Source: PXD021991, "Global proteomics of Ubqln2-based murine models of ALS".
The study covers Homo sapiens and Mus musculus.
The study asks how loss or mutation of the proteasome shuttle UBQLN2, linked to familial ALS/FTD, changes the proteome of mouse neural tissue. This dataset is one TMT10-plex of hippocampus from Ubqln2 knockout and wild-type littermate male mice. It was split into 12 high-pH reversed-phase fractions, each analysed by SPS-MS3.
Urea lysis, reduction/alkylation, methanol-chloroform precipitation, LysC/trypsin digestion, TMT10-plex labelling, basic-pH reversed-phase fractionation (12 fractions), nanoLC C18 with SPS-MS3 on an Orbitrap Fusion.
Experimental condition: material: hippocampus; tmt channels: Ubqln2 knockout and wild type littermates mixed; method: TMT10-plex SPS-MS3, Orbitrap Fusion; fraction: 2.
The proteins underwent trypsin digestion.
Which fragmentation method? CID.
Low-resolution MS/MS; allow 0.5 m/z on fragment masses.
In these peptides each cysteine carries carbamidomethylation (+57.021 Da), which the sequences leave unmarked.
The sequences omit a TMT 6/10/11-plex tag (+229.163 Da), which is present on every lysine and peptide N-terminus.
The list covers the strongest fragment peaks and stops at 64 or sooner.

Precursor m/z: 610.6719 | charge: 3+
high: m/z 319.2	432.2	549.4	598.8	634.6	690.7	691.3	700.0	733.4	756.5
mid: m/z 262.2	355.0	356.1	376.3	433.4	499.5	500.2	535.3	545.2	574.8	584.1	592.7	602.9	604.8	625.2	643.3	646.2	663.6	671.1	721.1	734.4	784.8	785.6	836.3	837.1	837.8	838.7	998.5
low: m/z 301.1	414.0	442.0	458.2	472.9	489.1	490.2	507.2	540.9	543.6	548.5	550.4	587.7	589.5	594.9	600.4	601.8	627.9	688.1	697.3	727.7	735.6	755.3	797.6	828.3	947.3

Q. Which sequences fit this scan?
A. PMSPLQDVSTIIGSR
Probability correct: 99%

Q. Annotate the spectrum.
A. y2 +SR = 262.2, y3 +G = 319.2, y4 +I = 432.2, y6 +TI = 646.2, y7 +S = 733.4, y11++ = 594.9, b2 +PM = 458.2, b7 = 998.5, b8++ +V = 549.4, b9++ +S = 592.7, b11++ +TI = 700.0, b12++ +I = 756.5, b13++ +G = 784.8, y3-H2O = 301.1, b11-H2O++ = 690.7, b3 or y5 = 545.2, precursor-H2O+++ = 604.8, y4 M+1 = 433.4, y7 M+1 = 734.4

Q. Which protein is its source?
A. RAB11-binding protein RELCH (RELCH, Q9P260, Homo sapiens), residues 790 to 804 (not unique: other genes encoding it, 1).

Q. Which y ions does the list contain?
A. y2, y3, y4, y6, y7 and y11.

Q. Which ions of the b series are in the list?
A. b2, b7, b8, b9, b11, b12 and b13.